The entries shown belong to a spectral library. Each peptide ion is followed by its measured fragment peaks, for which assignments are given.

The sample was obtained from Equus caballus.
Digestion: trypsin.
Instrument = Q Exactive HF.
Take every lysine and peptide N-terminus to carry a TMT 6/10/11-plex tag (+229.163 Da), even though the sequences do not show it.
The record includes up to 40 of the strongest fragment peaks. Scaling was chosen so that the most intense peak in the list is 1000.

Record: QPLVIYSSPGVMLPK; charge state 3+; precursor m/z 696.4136
473.328  1000 = y2
667.434  458 = b4
780.518  290 = b5
136.076  274 = Imm-Y
358.229  216 = b1
230.170  210 = tag ion
155.081  209 = internal PG
568.366  169 = b3
376.275  168 = y1
254.150  164 = internal PGV
586.413  122 = y3
717.452  117 = y4
226.155  109
970.601  70 = y7
385.190  69 = internal PGVM
943.581  68 = b6
1117.645  57 = b8
1099.634  49 = b8-18
284.687  49
639.439  46 = a4
1012.600  46 = b7-18
346.176  42
470.279  40
242.114  39 = internal SPG
1030.614  37 = b7
334.221  37
357.196  34
330.234  34 = a1
313.186  34
310.213  34 = internal PLV
248.181  33
237.168  33 = y2^2+
472.327  31
873.541  31 = y6
175.119  30
233.092  28
217.137  27
157.097  27 = internal GV
430.286  24
554.360  23
How sure: 99%

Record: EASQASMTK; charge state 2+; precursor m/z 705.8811
230.170  1000 = tag ion
1253.641  474
1254.642  474
359.212  382 = b1
1252.642  374
376.276  346 = y1
695.396  254 = y4
645.340  245 = b4
430.250  224 = b2
1052.562  216 = y8
477.323  216 = y2
766.433  214 = y5
331.218  208 = a1
517.282  195 = b3
716.377  193 = b5
803.409  193 = b6
981.523  179 = y7
696.882  140 = prec-18^2+
608.364  133 = y3
546.378  122
1181.604  121
934.450  106 = b7
402.255  103 = a2
617.346  103 = a4
486.281  101
521.349  99
673.374  94
894.492  87 = y6
1035.496  85 = b8
176.160  80
248.181  79
1235.623  71
188.160  66
489.286  56 = a3
688.385  55 = a5
534.308  52
547.361  49
600.339  49
175.119  48
1053.494  47
How sure: 99%

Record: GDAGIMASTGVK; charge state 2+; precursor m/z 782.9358
230.170  1000 = tag ion
376.275  460 = y1
402.218  364 = b2
1407.750  343
248.181  242
530.277  239 = b4
643.361  232 = b5
922.522  191 = y7
774.399  182 = b6
615.366  181 = a5
532.366  175 = y3
1406.751  164
845.438  156 = b7
720.444  156 = y5
791.482  155 = y6
1163.665  117 = y10
473.255  106 = b3
735.423  104
932.469  103 = b8
633.412  98 = y4
1090.539  89 = b10
1189.609  89 = b11
475.344  81 = y2
1092.629  74 = y9
188.160  73
1335.714  70
176.160  67
173.150  63
773.943  63 = prec-18^2+
583.346  60
760.923  60
287.191  58 = b1
175.119  57
186.153  52
393.233  47
1033.519  47 = b9
175.156  45
1390.739  45
1207.616  42
774.930  41
How sure: 99%

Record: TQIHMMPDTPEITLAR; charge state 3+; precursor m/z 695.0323
110.072  1000 = Imm-H
355.213  676 = b4^2+
572.360  654 = b3
341.216  367
1112.595  321 = y10
459.276  290 = b2
799.467  213 = y7
900.514  210 = y8
709.419  207 = b4
412.731  166
248.181  157
544.365  138 = a3
175.119  135 = y1
230.170  121 = tag ion
213.087  104 = internal PD
420.733  101 = b5^2+
840.459  79 = b5
376.276  75
539.330  75
1015.540  65 = y9
856.488  64
824.456  62
227.102  62 = internal PE
1243.635  61 = y11
785.480  60
314.134  58 = internal PDT
447.312  48
784.477  47
702.414  47 = y6
793.324  46
681.424  45 = a4
255.145  42
971.499  41 = b6
442.277  38 = y4-18
714.442  38
331.218  37 = b1
136.076  36
120.081  36
340.186  36 = internal PEI
713.440  33
How sure: 99%